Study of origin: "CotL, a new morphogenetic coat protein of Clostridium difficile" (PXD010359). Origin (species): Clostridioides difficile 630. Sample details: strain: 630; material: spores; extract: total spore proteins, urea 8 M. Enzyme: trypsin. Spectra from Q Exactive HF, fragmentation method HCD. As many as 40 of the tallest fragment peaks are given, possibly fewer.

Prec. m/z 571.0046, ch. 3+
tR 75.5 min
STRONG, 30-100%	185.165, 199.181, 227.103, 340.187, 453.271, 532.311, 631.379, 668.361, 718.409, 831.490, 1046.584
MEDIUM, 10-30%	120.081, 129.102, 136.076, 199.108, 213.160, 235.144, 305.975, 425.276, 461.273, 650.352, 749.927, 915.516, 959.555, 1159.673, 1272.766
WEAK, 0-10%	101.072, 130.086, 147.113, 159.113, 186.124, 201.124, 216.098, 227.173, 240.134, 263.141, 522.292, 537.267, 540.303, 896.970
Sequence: VLPELISQLSVAK[+57.0215]EK
Reliability: uncertain
Alternatives: VLPELISQLSVAKE[+57.0215]K (outside chance)
Annotation for the leading candidate:
- y1, 147.11
- y3, 461.27
- y4, 532.31
- y5, 631.38
- y6, 718.41
- y7, 831.49
- y8, 959.56
- y9, 1046.58
- y10, 1159.67
- y11, 1272.77
- y13^2, 749.93
- b2, 213.16
- y1-H2O, 129.10
- y1-NH3, 130.09
- a2, 185.17
- PE-CO internal, 199.11
- IS internal, 201.12
- SQ internal, 216.10
- PE internal, 227.10
- LPE internal, 340.19
- LPEL internal, 453.27
- PELIS internal, 540.30
- PELISQ internal, 668.36
- imm(Q), 101.07